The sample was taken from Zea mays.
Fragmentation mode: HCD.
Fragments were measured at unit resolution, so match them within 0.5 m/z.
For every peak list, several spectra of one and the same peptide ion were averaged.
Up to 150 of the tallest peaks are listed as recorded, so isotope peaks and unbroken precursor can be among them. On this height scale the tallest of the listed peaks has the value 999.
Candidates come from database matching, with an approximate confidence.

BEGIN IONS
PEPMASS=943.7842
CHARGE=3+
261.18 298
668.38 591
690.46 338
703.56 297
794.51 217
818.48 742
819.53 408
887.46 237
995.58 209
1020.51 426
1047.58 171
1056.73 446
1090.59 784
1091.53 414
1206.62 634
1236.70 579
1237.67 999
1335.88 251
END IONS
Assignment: TGPYGQIFRPDNFVFGQSGAGNN[Deamidated]WAK
Probability: 45%
Next best: TGPYGQIFRPDNFVFGQSGAGN[Deamidated]NWAK (confidence 45%)
The fragments leave the site open.
Fragment annotation (top candidate): 668.38 = y13^2, 690.46 = y6, 818.48 = y8, 819.53 = y8 iso1, 887.46 = y9-H2O, 1020.51 = b9, 1090.59 = y11, 1091.53 = y11 iso1, 1237.67 = y12, 1335.88 = y24^2